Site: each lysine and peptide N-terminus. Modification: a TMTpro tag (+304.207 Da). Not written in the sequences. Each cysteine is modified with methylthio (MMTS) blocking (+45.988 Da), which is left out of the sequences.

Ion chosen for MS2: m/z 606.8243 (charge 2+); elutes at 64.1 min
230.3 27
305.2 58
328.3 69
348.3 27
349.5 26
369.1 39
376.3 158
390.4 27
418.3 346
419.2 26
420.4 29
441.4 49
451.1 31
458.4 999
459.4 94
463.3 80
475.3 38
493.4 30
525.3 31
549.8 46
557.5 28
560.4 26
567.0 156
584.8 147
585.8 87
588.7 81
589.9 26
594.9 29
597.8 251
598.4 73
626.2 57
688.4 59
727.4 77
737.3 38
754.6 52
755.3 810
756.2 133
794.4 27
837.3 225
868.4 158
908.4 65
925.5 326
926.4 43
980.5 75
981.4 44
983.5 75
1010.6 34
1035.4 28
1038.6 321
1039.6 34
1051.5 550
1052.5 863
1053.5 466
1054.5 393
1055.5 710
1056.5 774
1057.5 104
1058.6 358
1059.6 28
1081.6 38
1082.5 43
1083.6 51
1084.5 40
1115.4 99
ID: ACTELGIR
Chance of being right: 99%
PTMs: only the fixed ones
Formula: C44[13C]7H90N12[15N]2O15S2
Error: +1.1 ppm
Matched intensity: 36%
Bond coverage: 7 of 7
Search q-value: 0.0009
Taxon: Homo sapiens
Precursor neutral mass: 1211.634 Da
Stretches of unproven order: none
Fragment annotation: 348.3 = a1 | 376.3 = b1 | 458.4 = y4 | 459.4 = y4 M+1 | 525.3 = b2 | 597.8 = prec-H2O²⁺ | 626.2 = b3 | 688.4 = y6 | 737.3 = b4-H2O | 755.3 = b4 | 756.2 = b4 M+1 | 837.3 = y7 | 868.4 = b5 | 925.5 = b6 | 926.4 = b6 M+1 | 1038.6 = b7 | 1039.6 = b7 M+1

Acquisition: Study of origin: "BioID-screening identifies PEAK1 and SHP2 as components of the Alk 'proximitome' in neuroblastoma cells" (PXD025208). Taxonomy: Homo sapiens. Sample conditions: strain: neuroblastoma cell line expressing inducible ALK-BirA*; material: cells; extract: streptavidin pull-down of biotinylated proteins. The digestion used trypsin. Instrument and fragmentation method: Orbitrap Fusion Lumos, CID. Low-resolution MS/MS; allow 0.5 m/z on fragment masses.